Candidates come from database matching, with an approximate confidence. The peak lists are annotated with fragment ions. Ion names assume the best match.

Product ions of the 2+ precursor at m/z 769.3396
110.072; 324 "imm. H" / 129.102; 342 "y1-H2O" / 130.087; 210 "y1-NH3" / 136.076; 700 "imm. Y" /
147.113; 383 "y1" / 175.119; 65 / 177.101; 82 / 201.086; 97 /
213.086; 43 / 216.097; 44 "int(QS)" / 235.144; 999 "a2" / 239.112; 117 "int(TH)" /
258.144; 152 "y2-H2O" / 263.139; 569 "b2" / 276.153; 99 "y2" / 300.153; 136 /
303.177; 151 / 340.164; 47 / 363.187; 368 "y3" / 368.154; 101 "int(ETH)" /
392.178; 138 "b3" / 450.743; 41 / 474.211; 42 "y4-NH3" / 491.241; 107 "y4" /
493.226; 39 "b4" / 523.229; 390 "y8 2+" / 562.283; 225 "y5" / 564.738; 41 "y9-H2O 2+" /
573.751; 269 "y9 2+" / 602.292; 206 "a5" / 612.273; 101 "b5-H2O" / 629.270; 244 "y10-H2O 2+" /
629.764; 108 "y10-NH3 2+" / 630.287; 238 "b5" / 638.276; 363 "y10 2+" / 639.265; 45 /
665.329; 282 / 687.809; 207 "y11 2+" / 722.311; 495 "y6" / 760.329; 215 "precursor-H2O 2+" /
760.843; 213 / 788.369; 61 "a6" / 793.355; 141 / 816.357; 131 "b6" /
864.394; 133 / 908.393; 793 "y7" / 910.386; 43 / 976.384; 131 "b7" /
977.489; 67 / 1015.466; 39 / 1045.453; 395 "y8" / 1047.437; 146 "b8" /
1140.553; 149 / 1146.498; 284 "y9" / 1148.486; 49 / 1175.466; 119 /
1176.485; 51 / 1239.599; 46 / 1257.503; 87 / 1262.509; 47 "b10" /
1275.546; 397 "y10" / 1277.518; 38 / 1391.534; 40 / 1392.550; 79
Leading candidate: YVETHWC(cam)AQSEK - almost certain
Modifications: carbamidomethylation on C7
Formula: C67H96N18O22S
Theoretical neutral mass: 1536.6667 Da
Precursor mass error: -1.4 ppm
Matched intensity: 82%
Neutral mass: 1536.665 Da
Order taken from the database: none

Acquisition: Derived from Homo sapiens. The sample: run type: fraction series; strain: Hep3B; material: cells; health: hepatocellular carcinoma; method: Q Exactive, data-dependent LC-MS/MS; fraction: fraction 24. Method used for fragmentation: HCD.